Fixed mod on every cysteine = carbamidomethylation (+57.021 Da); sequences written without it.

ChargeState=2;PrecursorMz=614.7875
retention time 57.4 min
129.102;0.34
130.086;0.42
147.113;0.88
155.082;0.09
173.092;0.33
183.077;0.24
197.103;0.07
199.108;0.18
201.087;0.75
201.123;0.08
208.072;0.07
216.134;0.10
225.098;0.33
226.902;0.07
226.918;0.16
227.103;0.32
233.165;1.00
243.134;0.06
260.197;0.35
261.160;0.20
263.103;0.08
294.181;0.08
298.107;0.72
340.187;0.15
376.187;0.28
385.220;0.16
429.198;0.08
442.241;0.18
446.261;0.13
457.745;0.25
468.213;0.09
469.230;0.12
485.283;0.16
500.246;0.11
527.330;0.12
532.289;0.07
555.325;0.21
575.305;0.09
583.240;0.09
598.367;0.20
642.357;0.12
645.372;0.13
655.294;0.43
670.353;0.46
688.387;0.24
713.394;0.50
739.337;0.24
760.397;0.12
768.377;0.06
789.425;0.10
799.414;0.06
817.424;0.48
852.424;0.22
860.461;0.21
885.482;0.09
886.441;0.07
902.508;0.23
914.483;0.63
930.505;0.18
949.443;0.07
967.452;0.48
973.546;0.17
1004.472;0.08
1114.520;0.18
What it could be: no peptide assigned

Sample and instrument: Enzyme: trypsin. The instrument was Orbitrap Exploris 480, and the fragmentation method was HCD.